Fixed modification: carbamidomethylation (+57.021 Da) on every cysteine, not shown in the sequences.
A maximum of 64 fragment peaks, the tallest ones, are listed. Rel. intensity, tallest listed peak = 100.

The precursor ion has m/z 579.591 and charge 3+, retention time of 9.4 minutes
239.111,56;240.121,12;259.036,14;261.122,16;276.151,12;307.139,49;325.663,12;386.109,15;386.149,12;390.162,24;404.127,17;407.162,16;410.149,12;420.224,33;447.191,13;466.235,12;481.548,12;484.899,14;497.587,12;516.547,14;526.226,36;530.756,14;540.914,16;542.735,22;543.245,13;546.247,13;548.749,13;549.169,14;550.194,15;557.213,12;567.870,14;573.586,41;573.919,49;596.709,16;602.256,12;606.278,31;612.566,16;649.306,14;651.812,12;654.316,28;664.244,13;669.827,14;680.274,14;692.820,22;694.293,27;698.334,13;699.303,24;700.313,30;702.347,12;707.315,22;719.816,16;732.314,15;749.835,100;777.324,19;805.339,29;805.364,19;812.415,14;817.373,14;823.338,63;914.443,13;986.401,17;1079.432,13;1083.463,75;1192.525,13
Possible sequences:
* THTGEKPYECNICK: confident, 99%
Molecular formula: C72H113N21O25S2
Theoretical neutral mass: 1735.7658 Da
Species: Mus musculus
Stretches of unproven order: T1-H2, G4-E5, C13-K14
Peak labels: b2 (239.111), int PY (261.122), y2 (307.139), int PYE (390.162), y3 (420.224), b5 (526.226), int PYEC (550.194), parent-H2O^3 (573.586), parent-NH3^3 (573.919), b10^2 (602.256), y9^2 (606.278), b6 (654.316), y5 (694.293), y11^2 (699.303), b12-NH3^2 (707.315), y12^2 (749.835), y6-H2O (805.339), y6 (823.338), b8 (914.443), y7 (986.401), y8 (1083.463)

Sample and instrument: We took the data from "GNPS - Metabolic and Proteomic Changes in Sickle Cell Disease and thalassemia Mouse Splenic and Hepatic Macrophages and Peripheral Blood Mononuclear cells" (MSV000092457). Biological source: Mus musculus. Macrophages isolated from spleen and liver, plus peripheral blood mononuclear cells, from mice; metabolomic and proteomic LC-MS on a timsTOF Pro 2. Experimental condition: material: spleen macrophages; health: beta-thalassemia; genotype: Hbbth3/+ (heterozygous beta1/beta2 globin deletion). Cleaved with trypsin. Data acquired on timsTOF Pro 2.